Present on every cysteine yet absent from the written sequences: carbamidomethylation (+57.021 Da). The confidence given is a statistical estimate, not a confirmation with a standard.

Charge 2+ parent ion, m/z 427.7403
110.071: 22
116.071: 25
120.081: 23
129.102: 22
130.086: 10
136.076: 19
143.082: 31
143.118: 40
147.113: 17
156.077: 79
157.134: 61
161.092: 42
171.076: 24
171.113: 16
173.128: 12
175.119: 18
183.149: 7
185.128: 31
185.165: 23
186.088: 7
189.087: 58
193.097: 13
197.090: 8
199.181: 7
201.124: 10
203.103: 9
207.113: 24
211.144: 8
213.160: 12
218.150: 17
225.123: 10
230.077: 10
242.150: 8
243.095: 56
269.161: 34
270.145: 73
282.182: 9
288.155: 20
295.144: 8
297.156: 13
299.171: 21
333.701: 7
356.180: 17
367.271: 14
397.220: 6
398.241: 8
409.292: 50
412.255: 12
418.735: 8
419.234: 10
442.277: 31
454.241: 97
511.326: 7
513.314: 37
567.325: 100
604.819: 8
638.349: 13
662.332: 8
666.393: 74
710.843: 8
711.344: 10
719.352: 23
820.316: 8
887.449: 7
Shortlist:
1) TSVIQGIH	good
Formula: C37H63N11O12; Mass error: +0.3 ppm; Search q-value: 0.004; Residues whose order the peaks leave open: T1-S2, Q5-G6
Explained peaks:
110.071: 22 [immonium H]
116.071: 25 [unknown]
120.081: 23 [unknown]
129.102: 22 [unknown]
130.086: 10 [unknown]
136.076: 19 [unknown]
143.082: 31 [unknown]
143.118: 40 [internal GI-CO]
147.113: 17 [unknown]
156.077: 79 [y1]
157.134: 61 [unknown]
161.092: 42 [a2]
171.076: 24 [b2-H2O]
171.113: 16 [internal GI]
173.128: 12 [unknown]
175.119: 18 [unknown]
183.149: 7 [unknown]
185.128: 31 [unknown]
185.165: 23 [internal VI-CO]
186.088: 7 [internal QG]
189.087: 58 [b2]
193.097: 13 [unknown]
197.090: 8 [unknown]
199.181: 7 [unknown]
201.124: 10 [unknown]
203.103: 9 [unknown]
207.113: 24 [unknown]
211.144: 8 [unknown]
213.160: 12 [internal VI]
218.150: 17 [unknown]
225.123: 10 [unknown]
230.077: 10 [unknown]
242.150: 8 [internal IQ]
243.095: 56 [unknown]
269.161: 34 [y2]
270.145: 73 [b3-H2O]
282.182: 9 [unknown]
288.155: 20 [b3]
295.144: 8 [unknown]
297.156: 13 [unknown]
299.171: 21 [internal IQG]
333.701: 7 [y6²⁺]
356.180: 17 [unknown]
367.271: 14 [unknown]
397.220: 6 [unknown]
398.241: 8 [internal VIQG]
409.292: 50 [unknown]
412.255: 12 [internal IQGI]
418.735: 8 [precursor-H2O²⁺]
419.234: 10 [unknown]
442.277: 31 [unknown]
454.241: 97 [y4]
511.326: 7 [unknown]
513.314: 37 [unknown]
567.325: 100 [y5]
604.819: 8 [unknown]
638.349: 13 [unknown]
662.332: 8 [unknown]
666.393: 74 [y6]
710.843: 8 [unknown]
711.344: 10 [unknown]
719.352: 23 [unknown]
820.316: 8 [unknown]
887.449: 7 [unknown]

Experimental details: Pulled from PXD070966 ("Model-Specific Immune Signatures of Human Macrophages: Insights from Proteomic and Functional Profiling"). The sample was prepared from Homo sapiens. Sample conditions: material: PBMC-derived macrophages; treatment: untreated; time: 48 h; medium: RPMI-1640 with 5% human serum and M-CSF. Digestion of the proteins employed trypsin. Tandem mass spectra were obtained on Orbitrap Exploris 480 by means of HCD fragmentation.